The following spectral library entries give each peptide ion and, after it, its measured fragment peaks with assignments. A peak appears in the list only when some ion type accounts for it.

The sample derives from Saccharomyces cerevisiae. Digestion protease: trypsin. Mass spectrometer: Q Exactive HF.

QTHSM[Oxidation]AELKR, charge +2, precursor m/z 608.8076
84.081, 0.18 (K-NH3 immonium)
101.072, 0.05 (a1)
102.055, 0.05 (E immonium)
110.072, 1.00 (H immonium)
112.087, 0.05 (R-NH3 immonium)
175.119, 0.77 (y1)
202.118, 0.07 (a2)
212.103, 0.31 (b2-H2O)
213.087, 0.05 (b2-NH3)
225.098, 0.13 (internal HS)
230.113, 0.06 (b2)
239.115, 0.10 (internal TH)
303.214, 0.08 (y2)
349.161, 0.11 (b3-H2O)
350.145, 0.25 (b3-NH3)
367.172, 0.10 (b3)
416.299, 0.22 (y3)
437.178, 0.16 (b4-NH3)
462.257, 0.35 (y8-CH4SO++)
485.252, 0.12 (y8-H2O++)
494.256, 0.32 (y8++)
512.784, 0.06 (y9-CH4SO++)
544.778, 0.06 (y9++)
545.342, 0.08 (y4)
599.804, 0.31 (parent-H2O++)
600.299, 0.38 (parent-NH3++)
616.377, 0.23 (y5)
699.416, 0.36 (y6-CH4SO)
763.415, 0.12 (y6)
786.447, 0.77 (y7-CH4SO)
850.445, 0.31 (y7)
923.507, 0.32 (y8-CH4SO)
987.508, 0.10 (y8)
Est. probability: 99%

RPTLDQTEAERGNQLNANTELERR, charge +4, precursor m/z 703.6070
287.176, 0.19 (y4++)
462.234, 0.06 (b8-H2O++)
468.293, 0.06 (b4)
494.761, 0.07 (y8++)
556.322, 0.08 (y4-NH3)
557.628, 0.11 (y14+++)
583.320, 0.41 (b5)
608.325, 0.07 (y10++)
624.320, 0.25 (y16+++)
685.359, 0.12 (y5-NH3)
699.105, 0.31 (parent-H2O++++)
699.352, 1.00 (parent-NH3++++)
699.602, 0.93 (parent-NH3++++ M+1)
734.861, 0.11 (b13++)
735.365, 0.11 (b13++ M+1)
743.703, 0.30 (y19+++)
757.883, 0.18 (y13++)
786.409, 0.11 (y6-NH3)
790.378, 0.08 (b14-NH3++)
798.888, 0.24 (b14++)
827.428, 0.09 (y14-NH3++)
853.423, 0.09 (y22+++)
855.433, 0.19 (b15++)
879.767, 0.16 (b23+++)
885.772, 0.49 (y23+++)
891.943, 0.07 (y15-NH3++)
900.457, 0.09 (y15++)
912.457, 0.19 (b16++)
927.462, 0.10 (y16-NH3++)
941.468, 0.17 (b8)
947.976, 0.08 (b17++)
971.486, 0.08 (y8-NH3)
1004.991, 0.06 (b18++)
1005.489, 0.09 (b18++ M+1)
1085.524, 0.07 (y9-NH3)
1120.034, 0.08 (b20++)
1141.540, 0.06 (b10)
1232.594, 0.09 (b22-NH3++)
1241.104, 0.25 (b22++)
Est. probability: 99%